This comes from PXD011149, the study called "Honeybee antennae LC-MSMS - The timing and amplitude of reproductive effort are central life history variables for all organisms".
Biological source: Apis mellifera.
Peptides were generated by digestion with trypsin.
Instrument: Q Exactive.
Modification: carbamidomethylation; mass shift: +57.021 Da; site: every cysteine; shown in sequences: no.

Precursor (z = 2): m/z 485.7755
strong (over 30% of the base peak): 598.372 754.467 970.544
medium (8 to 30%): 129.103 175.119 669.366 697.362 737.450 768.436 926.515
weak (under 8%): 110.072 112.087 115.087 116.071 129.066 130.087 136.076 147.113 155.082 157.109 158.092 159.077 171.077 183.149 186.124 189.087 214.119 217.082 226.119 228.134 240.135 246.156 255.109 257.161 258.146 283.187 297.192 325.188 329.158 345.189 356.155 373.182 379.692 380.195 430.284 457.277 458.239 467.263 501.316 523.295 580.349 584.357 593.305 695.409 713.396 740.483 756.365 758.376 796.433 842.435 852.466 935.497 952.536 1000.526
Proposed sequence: TDRPAGVVR
Match probability: 99%
Other possibilities: none
Mods: none
Chemical formula: C40H71N15O13
Theoretical neutral mass: 969.5356 Da
Share of listed intensity explained: 70%
Bond coverage: 6 of 8
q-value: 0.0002
Source protein: 26S proteasome non-ATPase regulatory subunit 12 (LOC409880, A0A7M7R420)
Organism: Apis mellifera
Measured neutral mass: 969.536 Da
Annotation: y1+ +R at 175.119 | y4+ +GVV at 430.284 | y5+ +A at 501.316 | y6+ +P at 598.372 | y7+ +R at 754.467 | b2+ +TD at 217.082 | b3+ +R at 373.182 | b7+ at 697.362 | b8+ +V at 796.433 | y1-H2O+ at 157.109 | y1-NH3+ at 158.092 | y2-NH3+ at 257.161 | y7-NH3+ at 737.450 | y8-NH3+ at 852.466 | b3-NH3+ at 356.155 | a2+ at 189.087 | a3+ at 345.189 | a7+ at 669.366 | a8+ at 768.436 | precursor+ at 970.544 | internal PAG at 226.119 | internal AGV at 228.134 | internal PAGV at 325.188 | R-NH3 immonium at 112.087